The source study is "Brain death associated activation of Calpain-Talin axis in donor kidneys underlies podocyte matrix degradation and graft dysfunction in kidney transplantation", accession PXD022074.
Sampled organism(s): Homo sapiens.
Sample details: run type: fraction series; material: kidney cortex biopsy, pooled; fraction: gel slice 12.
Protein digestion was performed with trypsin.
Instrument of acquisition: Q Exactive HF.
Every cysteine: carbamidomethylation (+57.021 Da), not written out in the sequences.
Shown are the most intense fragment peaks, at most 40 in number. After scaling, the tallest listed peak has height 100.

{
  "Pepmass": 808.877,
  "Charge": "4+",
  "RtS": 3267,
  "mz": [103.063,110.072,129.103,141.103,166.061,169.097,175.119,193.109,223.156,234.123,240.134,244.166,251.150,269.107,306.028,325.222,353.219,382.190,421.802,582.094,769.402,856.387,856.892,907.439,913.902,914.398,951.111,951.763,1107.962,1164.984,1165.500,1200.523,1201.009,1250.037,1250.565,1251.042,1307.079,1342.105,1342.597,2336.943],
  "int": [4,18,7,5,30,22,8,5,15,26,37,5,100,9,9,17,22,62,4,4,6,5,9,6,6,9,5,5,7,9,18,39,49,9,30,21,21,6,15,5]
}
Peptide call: IHMPAALVANLCDDRYNWCYHTEVQR, 90%
Modifications: only the fixed ones | Calculated mass: 3231.4801 Da | Bond coverage: 11 of 25 | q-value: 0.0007 | Source protein: Choline dehydrogenase, mitochondrial (CHDH, Q8NE62) | Protein positions: 88-113 | Observed mass: 3231.479 Da | Order taken from the database: I1-H2, P4-A5, A6-L7, L11-D13, R15-Y20, H21-Q25
Assignments: [(175.119, "y1"), (769.402, "y6"), (856.387, "y12 2+"), (913.902, "y13 2+"), (1107.962, "y16 2+"), (1164.984, "y17 2+"), (1200.523, "y18 2+"), (1250.037, "y19 2+"), (1342.105, "y21 2+"), (951.111, "y23 3+"), (251.150, "b2"), (382.190, "b3"), (1342.597, "b22-H2O 2+"), (223.156, "a2"), (141.103, "PA-CO internal"), (169.097, "PA internal"), (240.134, "PAA internal"), (269.107, "HM internal"), (353.219, "PAAL internal"), (110.072, "imm. H"), (856.892, "y12 2+ iso1"), (914.398, "y13 2+ iso1")]